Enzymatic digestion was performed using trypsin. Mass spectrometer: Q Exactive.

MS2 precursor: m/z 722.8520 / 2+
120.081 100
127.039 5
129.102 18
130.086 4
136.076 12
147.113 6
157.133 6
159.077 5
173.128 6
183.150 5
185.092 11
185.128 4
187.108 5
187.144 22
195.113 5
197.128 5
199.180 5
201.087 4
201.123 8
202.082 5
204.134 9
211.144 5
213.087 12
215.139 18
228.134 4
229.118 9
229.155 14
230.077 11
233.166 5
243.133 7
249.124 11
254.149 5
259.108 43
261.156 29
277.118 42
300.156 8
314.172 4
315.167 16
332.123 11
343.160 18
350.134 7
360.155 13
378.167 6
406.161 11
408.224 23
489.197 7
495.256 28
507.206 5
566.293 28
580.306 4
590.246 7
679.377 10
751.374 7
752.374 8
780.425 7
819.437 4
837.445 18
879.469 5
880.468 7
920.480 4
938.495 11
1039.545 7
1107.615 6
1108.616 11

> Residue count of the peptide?
Length: 14 residues.

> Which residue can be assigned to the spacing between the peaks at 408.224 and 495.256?
Difference 87.032, in line with serine (S) (residue mass 87.032).

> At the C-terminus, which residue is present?
K, that is, lysine.

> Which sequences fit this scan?
(+42.01)-SFETTGTIASFGGK (confidence 0.99)

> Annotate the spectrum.
120.08 is imm(F) | 129.10 is y1-H2O | 130.09 is y1-NH3 | 147.11 is y1 | 157.13 is int(IA-CO) | 159.08 is int(TG) | 185.13 is int(IA) | 187.11 is y2-NH3 | 187.14 is int(TI-CO) | 197.13 is int(TI-H2O) | 204.13 is y2 | 215.14 is int(TI) | 249.12 is a2 | 259.11 is b2-H2O | 261.16 is y3 | 277.12 is b2 | 378.17 is a3 | 406.16 is b3 | 408.22 is y4 | 489.20 is b4-H2O | 495.26 is y5 | 507.21 is b4 | 566.29 is y6 | 590.25 is b5-H2O | 679.38 is y7 | 780.43 is y8 | 819.44 is y9-H2O | 837.45 is y9 | 920.48 is y10-H2O | 938.50 is y10 | 1039.55 is y11

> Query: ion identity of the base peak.
The ion observed at m/z 120.081 is imm(F). It represents the immonium ion of phenylalanine.